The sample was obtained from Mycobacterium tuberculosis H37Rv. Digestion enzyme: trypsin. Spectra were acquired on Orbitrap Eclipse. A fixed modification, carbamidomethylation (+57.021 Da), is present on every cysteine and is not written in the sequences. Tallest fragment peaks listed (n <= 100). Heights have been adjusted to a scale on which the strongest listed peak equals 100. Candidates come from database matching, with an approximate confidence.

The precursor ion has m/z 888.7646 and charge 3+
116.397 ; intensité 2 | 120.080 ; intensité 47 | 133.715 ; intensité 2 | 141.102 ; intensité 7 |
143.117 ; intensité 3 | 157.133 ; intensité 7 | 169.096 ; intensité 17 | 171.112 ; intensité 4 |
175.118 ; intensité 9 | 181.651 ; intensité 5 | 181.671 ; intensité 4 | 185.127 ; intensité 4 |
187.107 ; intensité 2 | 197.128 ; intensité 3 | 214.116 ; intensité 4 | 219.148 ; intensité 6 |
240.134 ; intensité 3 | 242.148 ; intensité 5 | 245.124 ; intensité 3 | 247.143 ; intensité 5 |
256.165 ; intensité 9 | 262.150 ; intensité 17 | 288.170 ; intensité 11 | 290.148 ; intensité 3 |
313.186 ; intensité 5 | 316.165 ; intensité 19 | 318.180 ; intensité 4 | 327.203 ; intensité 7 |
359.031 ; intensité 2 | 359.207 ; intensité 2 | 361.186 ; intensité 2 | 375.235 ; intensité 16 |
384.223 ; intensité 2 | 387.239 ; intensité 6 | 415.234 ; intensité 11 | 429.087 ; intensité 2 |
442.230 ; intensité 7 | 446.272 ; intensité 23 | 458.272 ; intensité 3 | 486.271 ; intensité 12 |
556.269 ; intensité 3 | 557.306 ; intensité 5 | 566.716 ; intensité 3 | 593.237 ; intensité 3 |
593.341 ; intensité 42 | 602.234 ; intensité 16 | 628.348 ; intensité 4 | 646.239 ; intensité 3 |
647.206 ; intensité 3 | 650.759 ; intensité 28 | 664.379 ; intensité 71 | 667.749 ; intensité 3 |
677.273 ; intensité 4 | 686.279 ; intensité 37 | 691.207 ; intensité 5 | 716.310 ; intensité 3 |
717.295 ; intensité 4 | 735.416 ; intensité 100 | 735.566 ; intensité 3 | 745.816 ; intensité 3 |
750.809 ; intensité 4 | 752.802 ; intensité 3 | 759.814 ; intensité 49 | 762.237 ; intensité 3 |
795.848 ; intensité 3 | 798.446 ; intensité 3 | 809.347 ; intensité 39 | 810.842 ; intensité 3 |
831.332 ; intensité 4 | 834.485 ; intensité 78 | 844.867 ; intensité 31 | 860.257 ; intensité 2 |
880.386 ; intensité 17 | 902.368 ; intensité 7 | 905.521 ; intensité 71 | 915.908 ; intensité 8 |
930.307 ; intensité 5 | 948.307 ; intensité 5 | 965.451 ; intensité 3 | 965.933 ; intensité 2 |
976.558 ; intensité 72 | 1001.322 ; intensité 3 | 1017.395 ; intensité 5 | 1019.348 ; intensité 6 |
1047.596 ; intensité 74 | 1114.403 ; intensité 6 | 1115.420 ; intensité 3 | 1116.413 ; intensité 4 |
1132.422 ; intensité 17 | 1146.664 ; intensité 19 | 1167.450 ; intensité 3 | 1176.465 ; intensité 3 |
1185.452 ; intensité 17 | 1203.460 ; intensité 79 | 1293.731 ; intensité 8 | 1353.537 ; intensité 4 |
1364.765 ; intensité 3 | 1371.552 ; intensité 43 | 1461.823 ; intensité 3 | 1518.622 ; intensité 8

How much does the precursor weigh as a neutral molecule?
2663.272 Da, where the mass equals 3 times (m/z − 1.00728).

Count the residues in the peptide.
Residue count: 28.

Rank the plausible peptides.
AIAADGGCDADDAPAFVAAAVAAFALSR
Est. probability: 99%

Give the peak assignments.
| m/z | ion |
|---|---|
| 175.12 | y1 |
| 262.15 | y2 |
| 375.24 | y3 |
| 446.27 | y4 |
| 593.34 | y5 |
| 664.38 | y6 |
| 735.42 | y7 |
| 834.49 | y8 |
| 905.52 | y9 |
| 976.56 | y10 |
| 1047.60 | y11 |
| 1146.66 | y12 |
| 1293.73 | y13 |
| 1364.77 | y14 |
| 1461.82 | y15 |
| 185.13 | b2 |
| 256.17 | b3 |
| 327.20 | b4 |
| 442.23 | b5 |
| 556.27 | b7 |
| 716.31 | b8 |
| 831.33 | b9 |
| 902.37 | b10 |
| 1017.40 | b11 |
| 1132.42 | b12 |
| 1203.46 | b13 |
| 1371.55 | b15 |
| 1518.62 | b16 |
| 245.12 | y2-17 |
| 288.17 | y5-18^2+ |
| 359.21 | y7-18^2+ |
| 1114.40 | b12-18 |
| 1185.45 | b13-18 |
| 1353.54 | b15-18 |
| 157.13 | a2 |
| 141.10 | internal-AP-28 |
| 143.12 | internal-VA-28 |
| 169.10 | internal-AP |
| 171.11 | internal-VA |
| 219.15 | internal-FV-28 |
| 240.13 | internal-APA |
| 242.15 | internal-VAA |
| 247.14 | internal-FV |
| 290.15 | internal-AAF |
| 313.19 | internal-VAAA |
| 316.17 | internal-PAF |
| 318.18 | internal-AFV |
| 361.19 | internal-AAFA |
| 415.23 | internal-PAFV |
| 486.27 | internal-PAFVA |
| 557.31 | internal-PAFVAA |
| 120.08 | Imm-F |

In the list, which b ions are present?
b2, b3, b4, b5, b7, b8, b9, b10, b11, b12, b13, b15 and b16.

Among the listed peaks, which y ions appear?
y1, y2, y3, y4, y5, y6, y7, y8, y9, y10, y11, y12, y13, y14 and y15.